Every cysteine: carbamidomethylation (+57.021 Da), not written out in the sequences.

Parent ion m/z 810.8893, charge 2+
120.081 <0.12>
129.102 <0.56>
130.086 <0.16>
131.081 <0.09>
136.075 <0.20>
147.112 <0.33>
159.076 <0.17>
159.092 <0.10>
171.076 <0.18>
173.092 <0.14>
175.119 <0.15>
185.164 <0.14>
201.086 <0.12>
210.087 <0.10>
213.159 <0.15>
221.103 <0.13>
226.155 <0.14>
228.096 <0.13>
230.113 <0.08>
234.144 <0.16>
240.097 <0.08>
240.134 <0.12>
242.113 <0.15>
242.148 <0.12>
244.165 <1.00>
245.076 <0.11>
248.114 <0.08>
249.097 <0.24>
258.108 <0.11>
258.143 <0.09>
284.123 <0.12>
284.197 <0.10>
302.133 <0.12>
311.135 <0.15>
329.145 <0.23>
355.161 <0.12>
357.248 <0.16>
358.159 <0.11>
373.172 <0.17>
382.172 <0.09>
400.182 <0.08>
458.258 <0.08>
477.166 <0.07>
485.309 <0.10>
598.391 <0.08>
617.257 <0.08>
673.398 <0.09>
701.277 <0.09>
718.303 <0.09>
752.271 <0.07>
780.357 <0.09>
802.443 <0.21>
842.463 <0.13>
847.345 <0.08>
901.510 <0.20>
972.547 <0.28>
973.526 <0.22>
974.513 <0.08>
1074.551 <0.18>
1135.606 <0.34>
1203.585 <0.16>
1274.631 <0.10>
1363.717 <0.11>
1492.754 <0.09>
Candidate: ASSTAETMDEIQIPK
Match confidence: near certain
PTMs: none | Elemental formula: C67H113N17O27S | Intensity explained: 43% | Bonds covered: 10 of 14 | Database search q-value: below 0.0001 | From protein: RNA helicase Mov10l1 (Mov10l1, Q99MV5) | Taxon: Mus musculus | Measured neutral mass: 1619.764 Da
Annotated peaks: 129.102 -> y1-18, 130.086 -> y1-17, 131.081 -> a2, 147.112 -> y1, 159.076 -> b2, 226.155 -> y2-18, 228.096 -> b3-18, 244.165 -> y2, 284.123 -> internal-TAE-18, 302.133 -> internal-TAE, 329.145 -> b4-18, 357.248 -> y3, 358.159 -> internal-DEI, 400.182 -> b5-18, 477.166 -> internal-ETMD, 485.309 -> y4, 598.391 -> y5, 842.463 -> y7, 1074.551 -> y9, 1203.585 -> y10, 1274.631 -> y11

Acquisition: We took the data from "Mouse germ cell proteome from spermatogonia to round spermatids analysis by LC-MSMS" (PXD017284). The sample is from Mus musculus. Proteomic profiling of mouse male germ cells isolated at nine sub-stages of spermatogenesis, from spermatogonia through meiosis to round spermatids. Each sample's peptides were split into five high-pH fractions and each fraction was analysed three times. The sample: material: male germ cells; fraction: fraction 1. The peptides come from proteins digested with trypsin. These are HCD spectra acquired on Q Exactive HF.